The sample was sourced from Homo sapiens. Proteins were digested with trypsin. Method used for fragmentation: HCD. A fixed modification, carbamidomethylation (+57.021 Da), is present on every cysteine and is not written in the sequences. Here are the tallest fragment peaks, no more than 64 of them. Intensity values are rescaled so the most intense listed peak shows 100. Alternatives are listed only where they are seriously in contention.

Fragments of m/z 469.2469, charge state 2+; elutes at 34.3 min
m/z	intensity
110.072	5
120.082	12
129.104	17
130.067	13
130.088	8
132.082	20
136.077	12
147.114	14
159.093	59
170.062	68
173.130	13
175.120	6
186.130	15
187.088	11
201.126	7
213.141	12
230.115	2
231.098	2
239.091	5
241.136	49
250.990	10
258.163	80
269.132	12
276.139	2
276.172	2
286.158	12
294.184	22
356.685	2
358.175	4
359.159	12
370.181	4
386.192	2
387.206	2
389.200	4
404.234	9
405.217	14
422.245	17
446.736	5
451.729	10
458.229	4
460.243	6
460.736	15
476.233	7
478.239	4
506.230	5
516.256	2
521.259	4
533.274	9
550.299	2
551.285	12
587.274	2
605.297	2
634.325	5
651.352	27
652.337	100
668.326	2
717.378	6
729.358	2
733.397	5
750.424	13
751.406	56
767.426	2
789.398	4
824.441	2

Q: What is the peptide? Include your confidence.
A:
#1 WVTQ(deam)QFK - 99%

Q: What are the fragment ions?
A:
y1: 147.114
y2: 294.184
y3: 422.245
y4: 551.285
y5: 652.337
y6: 751.406
b2: 286.158
b3: 387.206
b4: 516.256
y1-H2O: 129.104
y1-NH3: 130.088
y2-H2O: 276.172
y3-H2O: 404.234
y3-NH3: 405.217
y4-H2O: 533.274
y5-H2O: 634.325
y6-H2O: 733.397
a2: 258.163
precursor-H2O++: 460.243
precursor-NH3++: 460.736
int VT-CO: 173.130
int VT: 201.126
int TQ(deam): 231.098
int QF: 276.139
int TQ(deam)Q: 359.159
int VTQ(deam)Q: 458.229
int TQ(deam)QF: 506.230
F immonium: 120.082
W immonium: 159.093

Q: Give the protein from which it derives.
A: NADPH oxidase 5 (NOX5, Q96PH1), residues 30 to 36.

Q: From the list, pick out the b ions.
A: b2, b3 and b4.

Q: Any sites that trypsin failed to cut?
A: No missed cleavages.